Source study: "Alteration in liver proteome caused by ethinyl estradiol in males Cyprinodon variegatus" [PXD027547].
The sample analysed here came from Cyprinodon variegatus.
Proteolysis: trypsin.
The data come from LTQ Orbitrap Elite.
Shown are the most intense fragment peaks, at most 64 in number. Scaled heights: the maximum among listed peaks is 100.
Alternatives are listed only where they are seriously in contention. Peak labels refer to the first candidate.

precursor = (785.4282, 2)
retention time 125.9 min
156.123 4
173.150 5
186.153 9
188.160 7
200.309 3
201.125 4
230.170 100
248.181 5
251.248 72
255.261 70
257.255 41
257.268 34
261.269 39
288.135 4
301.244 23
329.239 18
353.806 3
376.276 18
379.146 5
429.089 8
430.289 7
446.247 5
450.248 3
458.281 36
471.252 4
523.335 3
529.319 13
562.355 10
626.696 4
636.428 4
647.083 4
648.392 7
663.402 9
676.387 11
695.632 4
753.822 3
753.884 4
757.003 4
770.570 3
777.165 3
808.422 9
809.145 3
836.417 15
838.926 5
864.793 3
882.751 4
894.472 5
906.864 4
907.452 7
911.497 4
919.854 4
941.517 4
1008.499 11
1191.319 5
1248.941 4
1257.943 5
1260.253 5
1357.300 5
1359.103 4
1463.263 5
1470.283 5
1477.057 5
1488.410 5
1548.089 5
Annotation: 376.276 (y1), 562.355 (y2), 663.402 (y3), 894.472 (y5), 329.239 (b1), 458.281 (b2), 529.319 (b3), 676.387 (b4), 836.417 (b5), 907.452 (b6), 1008.499 (b7), 301.244 (a1), 430.289 (a2), 648.392 (a4), 808.422 (a5), 379.146 (internal AFC(+57.02)), 230.170 (tag ion)
Rank 1: (+229.16)-VEAFC(+57.02)ATWK(+229.16)
Reliability: almost certain
PTMs: a TMT 6/10/11-plex tag on the N-terminus, carbamidomethylation on C5 and a TMT 6/10/11-plex tag on K9 | Formula: C67[13C]8H114N14[15N]2O18S | Precursor error: -0.5 ppm | Share of listed intensity explained: 41% | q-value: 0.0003 | From protein: Cellular retinoic acid-binding protein 1 (A0A3Q2DP56) | Protein positions: 2-10 | Organism: Cyprinodon variegatus | Observed mass: 1568.842 Da